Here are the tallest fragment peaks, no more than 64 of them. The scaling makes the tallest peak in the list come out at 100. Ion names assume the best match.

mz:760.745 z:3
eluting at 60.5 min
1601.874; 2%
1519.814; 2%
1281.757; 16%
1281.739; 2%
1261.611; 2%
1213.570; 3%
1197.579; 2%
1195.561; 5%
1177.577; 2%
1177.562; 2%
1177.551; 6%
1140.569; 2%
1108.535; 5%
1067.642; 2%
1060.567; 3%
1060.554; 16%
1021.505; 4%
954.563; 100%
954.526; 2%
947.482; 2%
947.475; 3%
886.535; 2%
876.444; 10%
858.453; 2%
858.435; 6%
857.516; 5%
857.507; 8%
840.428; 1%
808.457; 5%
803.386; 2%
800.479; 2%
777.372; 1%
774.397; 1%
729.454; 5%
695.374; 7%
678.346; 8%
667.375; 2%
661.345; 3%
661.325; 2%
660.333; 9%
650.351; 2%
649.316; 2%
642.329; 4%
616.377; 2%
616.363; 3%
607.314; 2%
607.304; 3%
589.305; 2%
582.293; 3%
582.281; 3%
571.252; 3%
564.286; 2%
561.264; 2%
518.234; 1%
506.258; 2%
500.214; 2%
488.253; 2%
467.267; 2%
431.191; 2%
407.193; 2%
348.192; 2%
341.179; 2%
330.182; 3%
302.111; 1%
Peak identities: 954.563 y9; 876.444 b9; 660.333 b7-H2O; 857.507 y8; 678.346 b7; 858.435 b9-H2O; 1195.561 b12-H2O; 1108.535 b11-H2O; 729.454 y6; 1021.505 b10-H2O; 1213.570 b12; 616.363 y5; 607.304 b6; 650.351 a7; 488.253 b5-H2O; 800.479 y7; 506.258 b5; 1067.642 y10; 649.316 PTYSSI internal; 589.305 b6-H2O; 407.193 b4
Sequence: FTGTVTAPTYSSIPGALQDILK
Probability: 0.99
Matched intensity: 58%; Bonds covered: 11 of 21; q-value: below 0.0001

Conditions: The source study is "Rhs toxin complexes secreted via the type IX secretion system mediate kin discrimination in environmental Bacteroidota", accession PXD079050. The analysed material came from Chryseobacterium nematophagum. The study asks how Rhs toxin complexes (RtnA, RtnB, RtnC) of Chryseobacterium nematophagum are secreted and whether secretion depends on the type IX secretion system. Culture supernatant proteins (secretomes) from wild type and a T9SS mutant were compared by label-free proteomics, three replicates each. Recorded for this sample: material: culture supernatant (secreted proteins); time: overnight culture; extract: TCA precipitation. Digestion enzyme: trypsin. The data come from timsTOF HT.